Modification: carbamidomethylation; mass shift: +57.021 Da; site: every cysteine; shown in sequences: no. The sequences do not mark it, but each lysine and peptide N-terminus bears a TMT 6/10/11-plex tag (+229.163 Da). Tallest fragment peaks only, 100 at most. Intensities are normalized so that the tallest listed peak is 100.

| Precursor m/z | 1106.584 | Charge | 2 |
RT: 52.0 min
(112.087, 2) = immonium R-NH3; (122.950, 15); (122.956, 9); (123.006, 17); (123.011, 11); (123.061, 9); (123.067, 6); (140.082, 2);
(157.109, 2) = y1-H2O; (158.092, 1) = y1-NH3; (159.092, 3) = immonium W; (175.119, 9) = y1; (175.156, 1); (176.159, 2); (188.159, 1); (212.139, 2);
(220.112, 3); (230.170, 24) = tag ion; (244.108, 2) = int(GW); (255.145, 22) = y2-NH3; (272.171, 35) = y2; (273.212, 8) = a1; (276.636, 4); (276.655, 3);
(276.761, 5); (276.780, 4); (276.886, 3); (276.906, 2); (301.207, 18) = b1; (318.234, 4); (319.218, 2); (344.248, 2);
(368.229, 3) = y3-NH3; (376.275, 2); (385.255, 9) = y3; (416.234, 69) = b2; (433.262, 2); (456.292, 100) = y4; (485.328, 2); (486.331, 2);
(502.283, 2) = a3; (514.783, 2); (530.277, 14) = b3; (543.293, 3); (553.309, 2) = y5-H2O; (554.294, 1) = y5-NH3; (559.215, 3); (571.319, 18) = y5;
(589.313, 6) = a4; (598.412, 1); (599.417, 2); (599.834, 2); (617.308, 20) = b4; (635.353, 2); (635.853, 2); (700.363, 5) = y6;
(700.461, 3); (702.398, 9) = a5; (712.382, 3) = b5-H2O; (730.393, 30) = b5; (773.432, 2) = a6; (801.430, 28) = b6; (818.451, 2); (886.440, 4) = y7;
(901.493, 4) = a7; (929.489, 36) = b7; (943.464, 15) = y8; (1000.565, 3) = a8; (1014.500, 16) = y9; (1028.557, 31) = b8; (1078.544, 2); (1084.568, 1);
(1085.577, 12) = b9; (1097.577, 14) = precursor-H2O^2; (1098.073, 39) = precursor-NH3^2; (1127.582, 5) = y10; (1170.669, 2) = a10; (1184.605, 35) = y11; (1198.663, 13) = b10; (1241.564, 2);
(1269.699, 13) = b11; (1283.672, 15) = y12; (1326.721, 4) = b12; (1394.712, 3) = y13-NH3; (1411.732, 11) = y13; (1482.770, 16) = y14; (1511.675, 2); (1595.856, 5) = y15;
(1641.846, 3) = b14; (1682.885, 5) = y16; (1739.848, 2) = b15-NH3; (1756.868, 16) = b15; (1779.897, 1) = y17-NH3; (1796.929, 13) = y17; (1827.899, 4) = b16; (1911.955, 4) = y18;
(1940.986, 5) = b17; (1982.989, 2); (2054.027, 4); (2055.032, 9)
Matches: {"ADNSLAQVGLAGWEDALPR": "99%"}
Mods: only the fixed ones
Monoisotopic mass: 2211.1487 Da
Bond coverage: 18 of 18
Protein: Glycine betaine/L-proline ABC transporter ATP-binding protein (DQK91_00750, A0A6P1ZPP9)
Protein's organism: Oceanidesulfovibrio marinus
Precursor neutral mass: 2211.153 Da

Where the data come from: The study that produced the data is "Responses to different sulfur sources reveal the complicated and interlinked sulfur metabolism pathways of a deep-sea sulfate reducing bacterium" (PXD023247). Organism(s): Oceanidesulfovibrio marinus. Sample details: run type: fraction series; strain: CS1; material: cells. Peptides were produced with trypsin as the protease. Fragmentation by HCD; spectra measured on Q Exactive Plus.